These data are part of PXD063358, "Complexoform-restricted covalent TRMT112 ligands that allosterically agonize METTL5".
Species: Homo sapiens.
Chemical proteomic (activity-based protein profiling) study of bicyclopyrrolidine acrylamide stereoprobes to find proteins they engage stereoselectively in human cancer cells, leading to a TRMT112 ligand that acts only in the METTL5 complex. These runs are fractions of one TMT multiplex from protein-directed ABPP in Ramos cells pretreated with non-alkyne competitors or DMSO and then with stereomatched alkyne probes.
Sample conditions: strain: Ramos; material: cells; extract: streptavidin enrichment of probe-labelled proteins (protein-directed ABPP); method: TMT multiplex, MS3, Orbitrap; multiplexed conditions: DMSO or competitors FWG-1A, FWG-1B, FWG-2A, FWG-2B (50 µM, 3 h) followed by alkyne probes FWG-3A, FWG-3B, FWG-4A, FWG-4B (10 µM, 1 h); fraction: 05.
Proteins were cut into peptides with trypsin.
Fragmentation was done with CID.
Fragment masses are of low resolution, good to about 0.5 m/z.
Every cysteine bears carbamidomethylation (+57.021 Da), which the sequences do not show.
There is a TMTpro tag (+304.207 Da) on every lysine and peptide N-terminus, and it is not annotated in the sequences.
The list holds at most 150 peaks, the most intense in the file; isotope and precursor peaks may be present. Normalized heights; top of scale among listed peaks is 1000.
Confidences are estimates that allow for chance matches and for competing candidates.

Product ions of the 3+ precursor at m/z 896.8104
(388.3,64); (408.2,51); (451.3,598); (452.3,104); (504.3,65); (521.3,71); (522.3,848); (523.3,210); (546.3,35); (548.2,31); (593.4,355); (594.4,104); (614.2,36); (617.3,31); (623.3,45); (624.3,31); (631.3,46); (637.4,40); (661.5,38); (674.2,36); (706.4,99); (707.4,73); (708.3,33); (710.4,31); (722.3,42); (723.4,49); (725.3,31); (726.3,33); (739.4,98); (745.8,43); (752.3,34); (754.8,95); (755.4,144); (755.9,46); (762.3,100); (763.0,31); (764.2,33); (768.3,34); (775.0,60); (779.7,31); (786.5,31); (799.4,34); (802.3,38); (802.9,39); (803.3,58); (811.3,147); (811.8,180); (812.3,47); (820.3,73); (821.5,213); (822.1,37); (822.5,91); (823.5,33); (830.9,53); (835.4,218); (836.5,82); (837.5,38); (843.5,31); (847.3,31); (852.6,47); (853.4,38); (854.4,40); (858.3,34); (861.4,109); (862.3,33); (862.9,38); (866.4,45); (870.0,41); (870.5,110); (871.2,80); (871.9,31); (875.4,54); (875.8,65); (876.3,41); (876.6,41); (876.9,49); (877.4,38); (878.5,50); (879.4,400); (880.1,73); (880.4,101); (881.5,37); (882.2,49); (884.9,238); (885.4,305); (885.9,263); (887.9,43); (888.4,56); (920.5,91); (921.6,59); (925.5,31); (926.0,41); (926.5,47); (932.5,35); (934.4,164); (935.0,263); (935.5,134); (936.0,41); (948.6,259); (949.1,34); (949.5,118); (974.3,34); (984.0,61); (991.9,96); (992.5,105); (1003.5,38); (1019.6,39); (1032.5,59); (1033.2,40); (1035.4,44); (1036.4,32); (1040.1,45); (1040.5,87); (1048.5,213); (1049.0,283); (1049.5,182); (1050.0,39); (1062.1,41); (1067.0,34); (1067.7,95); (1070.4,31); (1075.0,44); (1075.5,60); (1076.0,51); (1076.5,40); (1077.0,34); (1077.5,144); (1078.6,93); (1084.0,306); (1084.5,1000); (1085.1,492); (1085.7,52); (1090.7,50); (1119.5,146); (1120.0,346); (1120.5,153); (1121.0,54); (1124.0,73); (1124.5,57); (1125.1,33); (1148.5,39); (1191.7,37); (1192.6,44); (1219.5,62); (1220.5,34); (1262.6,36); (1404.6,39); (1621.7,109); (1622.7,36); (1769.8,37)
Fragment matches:
  451.3 y1 +K
  522.3 y2 +A
  593.4 y3 +A
  706.4 y4 +L
  821.5 y5 +D
  920.5 y6 +V
  1067.7 y7 +F
  871.2 y13²⁺
  722.3 b4
  835.4 b5 +I
  948.6 b6 +I
  1077.5 b7 +E
  1191.7 b8 +N
  754.8 b11²⁺ +DSD
  1621.7 b12 +L
  811.8 b12²⁺
  885.4 b13²⁺ +F
  935.0 b14²⁺ +V
  992.5 b15²⁺ +D
  1049.0 b16²⁺ +L
  1084.5 b17²⁺ +A
  1120.0 b18²⁺ +A
  452.3 y1 M+1
  523.3 y2 M+1
  594.4 y3 M+1
  836.5 b5 M+1
  921.6 y6 M+1
  1078.6 b7 M+1
  1622.7 b12 M+1
Peptide call: SDSQIIENDSDLFVDLAAK
Confidence in the match: 99%
Other candidates: none close
Calculated monoisotopic mass: 2687.4151 Da; Intensity explained: 44%; Bonds covered: 13 of 18; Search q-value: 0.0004; Protein: U11/U12 small nuclear ribonucleoprotein 48 kDa protein (SNRNP48, Q6IEG0); Protein's organism: Homo sapiens